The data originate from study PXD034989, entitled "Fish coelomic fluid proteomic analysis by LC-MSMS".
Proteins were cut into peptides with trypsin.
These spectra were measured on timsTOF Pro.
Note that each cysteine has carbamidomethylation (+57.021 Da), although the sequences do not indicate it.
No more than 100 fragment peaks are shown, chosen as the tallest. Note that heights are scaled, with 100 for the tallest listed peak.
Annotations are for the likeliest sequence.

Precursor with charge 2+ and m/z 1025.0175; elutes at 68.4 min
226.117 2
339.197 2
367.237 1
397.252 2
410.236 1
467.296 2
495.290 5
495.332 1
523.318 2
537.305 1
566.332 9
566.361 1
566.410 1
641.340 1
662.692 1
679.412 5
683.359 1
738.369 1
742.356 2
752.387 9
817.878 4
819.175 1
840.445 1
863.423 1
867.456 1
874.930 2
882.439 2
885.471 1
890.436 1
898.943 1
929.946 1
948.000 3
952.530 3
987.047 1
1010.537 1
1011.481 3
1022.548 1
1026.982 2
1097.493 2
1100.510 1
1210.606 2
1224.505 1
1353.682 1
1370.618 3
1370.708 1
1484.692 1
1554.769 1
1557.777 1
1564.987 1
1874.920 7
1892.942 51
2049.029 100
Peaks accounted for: y_3 at 397.252, PQLA internal at 410.236, a_5 at 467.296, b_5 at 495.290, PQLAI internal at 523.318, b_6 at 566.332, b_7 at 679.412, y_12^2 at 742.356, y_6 at 752.387, y_7-H2O at 863.423, b_9 at 952.530, b_10-NH3 at 1022.548, y_9 at 1097.493, y_10 at 1210.606, y_11 at 1370.618, y_13 at 1554.769, y_16-H2O at 1874.920, y_16 at 1892.942, precursor at 2049.029
Likeliest peptide: GVPQLAICLSEEPEEHIK
P(correct): 0.45
Other candidates: GVPQLALCLSEEPEEHIK (0.45)